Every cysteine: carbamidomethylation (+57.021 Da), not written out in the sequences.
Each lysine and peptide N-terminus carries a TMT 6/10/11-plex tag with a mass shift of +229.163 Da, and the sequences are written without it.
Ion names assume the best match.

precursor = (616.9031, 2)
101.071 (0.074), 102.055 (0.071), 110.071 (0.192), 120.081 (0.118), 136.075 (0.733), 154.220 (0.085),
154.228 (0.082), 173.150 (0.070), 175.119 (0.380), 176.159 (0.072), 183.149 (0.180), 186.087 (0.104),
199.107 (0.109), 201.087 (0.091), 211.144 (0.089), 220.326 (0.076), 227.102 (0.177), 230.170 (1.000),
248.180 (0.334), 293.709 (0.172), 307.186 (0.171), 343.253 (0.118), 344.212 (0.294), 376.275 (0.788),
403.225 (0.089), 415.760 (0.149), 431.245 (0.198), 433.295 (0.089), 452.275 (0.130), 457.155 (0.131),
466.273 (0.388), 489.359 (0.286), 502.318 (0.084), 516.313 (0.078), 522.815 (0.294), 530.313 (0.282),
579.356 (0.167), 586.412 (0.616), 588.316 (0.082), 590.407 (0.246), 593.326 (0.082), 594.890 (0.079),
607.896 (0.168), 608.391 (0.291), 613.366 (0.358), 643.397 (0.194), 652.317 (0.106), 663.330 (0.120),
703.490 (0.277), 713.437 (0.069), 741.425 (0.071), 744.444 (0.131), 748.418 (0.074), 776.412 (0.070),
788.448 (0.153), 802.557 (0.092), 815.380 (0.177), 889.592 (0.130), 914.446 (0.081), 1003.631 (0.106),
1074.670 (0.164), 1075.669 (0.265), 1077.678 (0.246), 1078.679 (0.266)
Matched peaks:
376.275 y1
489.359 y2
590.407 y3
703.490 y4
802.557 y5
889.592 y6
344.212 b1
431.245 b2
530.313 b3
643.397 b4
744.444 b5
502.318 a3
607.896 precursor-H2O++
608.391 precursor-NH3++
230.170 whole tag
Proposed sequence: NSVLTLK (confident, 99%)
Mods: only the fixed ones; Monoisotopic mass: 1231.7906 Da; Precursor error: +0.9 ppm; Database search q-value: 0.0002; Species: Oceanidesulfovibrio marinus; Measured neutral mass: 1231.792 Da

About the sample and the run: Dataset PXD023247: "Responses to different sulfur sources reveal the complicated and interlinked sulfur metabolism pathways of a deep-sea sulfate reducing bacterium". Sampled organism(s): Oceanidesulfovibrio marinus. The sample: run type: fraction series; strain: CS1; material: cells. Proteolysis: trypsin. Precursors were fragmented using HCD; instrument: Q Exactive Plus.